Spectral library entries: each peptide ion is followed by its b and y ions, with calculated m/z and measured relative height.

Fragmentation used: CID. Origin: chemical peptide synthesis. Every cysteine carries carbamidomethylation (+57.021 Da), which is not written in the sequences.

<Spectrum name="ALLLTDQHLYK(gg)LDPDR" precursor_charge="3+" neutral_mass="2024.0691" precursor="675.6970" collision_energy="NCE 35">
<mz_array>298.213 387.199 411.297 429.227 446.748 502.226 503.290 510.759 512.344 567.301 584.822 615.310 627.371 635.831 699.860 705.891 755.430 757.373 762.433 807.897 819.946 857.448 864.439 868.473 892.489 920.981 925.986 1005.573 1020.511 1168.636</mz_array>
<intensity_array>14 33 5 6 1 11 3 7 3 2 2 16 5 4 10 6 1 23 3 100 29 6 93 1 4 40 4 4 3 8</intensity_array>
<annotation>"b3" "y3" "b4" "y6 2+" "b8 2+" "y4" "b9 2+" "y7 2+" "b5" "y8 2+" "b10 2+" "y5" "b6" "y9 2+" "y10 2+" "b11 2+" "b7" "y11 2+" "b12 2+" "y12 2+" "b13 2+" "y6" "y13 2+" "b14 2+" "b8" "y14 2+" "b15 2+" "b9" "y7" "b10"</annotation>
</Spectrum>

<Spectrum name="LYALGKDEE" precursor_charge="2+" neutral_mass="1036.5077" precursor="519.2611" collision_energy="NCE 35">
<mz_array>277.155 348.192 381.187 445.735 461.276 462.719 577.246 646.392 690.330 761.419 890.462 924.431</mz_array>
<intensity_array>45 35 2 3 21 6 53 1 29 100 11 3</intensity_array>
<annotation>"b2" "b3" "y7 2+" "b8 2+" "b4" "y8 2+" "y5" "b6" "y6" "b7" "b8" "y8"</annotation>
</Spectrum>

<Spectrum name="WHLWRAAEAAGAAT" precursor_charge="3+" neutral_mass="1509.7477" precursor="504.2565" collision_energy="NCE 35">
<mz_array>191.103 324.146 390.198 425.727 437.230 444.730 461.235 525.767 561.286 596.804 623.309 625.315 660.833 661.315 696.352</mz_array>
<intensity_array>3 29 3 4 11 2 7 4 3 5 2 21 43 43 100</intensity_array>
<annotation>"y2" "b2" "y5" "b6 2+" "b3" "y10 2+" "y6" "b8 2+" "b9 2+" "b10 2+" "b4" "b11 2+" "b12 2+" "y8" "b13 2+"</annotation>
</Spectrum>

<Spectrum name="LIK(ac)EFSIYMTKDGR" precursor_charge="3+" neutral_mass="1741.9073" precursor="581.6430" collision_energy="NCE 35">
<mz_array>199.144 227.175 232.140 397.281 435.711 475.262 492.253 526.324 535.769 576.310 609.303 673.824 707.350 756.394 758.877 760.424 815.419 870.414</mz_array>
<intensity_array>6 4 6 6 2 1 1 2 4 2 9 29 3 9 100 3 6 2</intensity_array>
<annotation>"b3 2+" "b2" "y2" "b3" "y7 2+" "y4" "y8 2+" "b4" "y9 2+" "y5" "y10 2+" "y11 2+" "y6" "b12 2+" "y12 2+" "b6" "y13 2+" "y7"</annotation>
</Spectrum>

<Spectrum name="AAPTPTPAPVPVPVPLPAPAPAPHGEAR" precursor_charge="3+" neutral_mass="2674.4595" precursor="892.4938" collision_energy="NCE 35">
<mz_array>333.670 341.182 417.714 432.220 501.759 537.278 539.282 585.804 642.346 666.332 690.873 707.372 740.407 788.933 804.425 834.422 838.468 903.493 905.459 985.055 1000.546 1002.512 1069.099 1073.549 1099.615 1119.623 1122.631 1168.150 1170.601 1215.663 1267.200 1283.686 1295.736 1380.738 1505.873 1576.859 1673.963</mz_array>
<intensity_array>3 3 15 4 49 3 7 100 1 13 90 6 1 45 3 31 4 7 4 18 3 64 49 6 31 4 3 88 58 6 4 1 58 12 24 1 6</intensity_array>
<annotation>"y6 2+" "b4" "y8 2+" "y4" "y10 2+" "y11 2+" "b6" "y12 2+" "y13 2+" "y6" "y14 2+" "b8" "y15 2+" "y16 2+" "b9" "y8" "y17 2+" "b10" "y9" "y20 2+" "b11" "y10" "y22 2+" "y11" "b12" "y23 2+" "b24 2+" "y24 2+" "y12" "b26 2+" "y26 2+" "y13" "b14" "y14" "b16" "y16" "b18"</annotation>
</Spectrum>

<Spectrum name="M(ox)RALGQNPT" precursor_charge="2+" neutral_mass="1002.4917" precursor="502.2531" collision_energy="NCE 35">
<mz_array>217.118 304.144 331.161 375.181 394.198 428.735 442.724 459.220 488.265 516.241 545.286 629.325 673.345 700.362 787.388 884.441</mz_array>
<intensity_array>61 3 23 8 13 6 100 7 24 9 4 7 34 4 95 8</intensity_array>
<annotation>"y2" "b2" "y3" "b3" "b7 2+" "y8 2+" "b8 2+" "y4" "b4" "y5" "b5" "y6" "b6" "y7" "b7" "b8"</annotation>
</Spectrum>

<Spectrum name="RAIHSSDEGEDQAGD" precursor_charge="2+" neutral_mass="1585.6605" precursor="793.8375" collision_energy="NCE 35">
<mz_array>390.162 477.225 478.288 505.189 541.747 565.320 599.260 623.726 652.353 663.289 691.253 698.808 715.787 727.319 767.379 820.296 896.422 935.322 953.444 1022.354 1082.486 1109.386 1197.513 1325.572</mz_array>
<intensity_array>10 2 1 15 9 24 23 2 9 100 14 68 11 49 35 11 18 2 2 12 16 1 30 2</intensity_array>
<annotation>"y4" "b9 2+" "b4" "y5" "b10 2+" "b5" "b11 2+" "y12 2+" "b6" "b12 2+" "y7" "b13 2+" "y14 2+" "b14 2+" "b7" "y8" "b8" "y9" "b9" "y10" "b10" "y11" "b11" "b12"</annotation>
</Spectrum>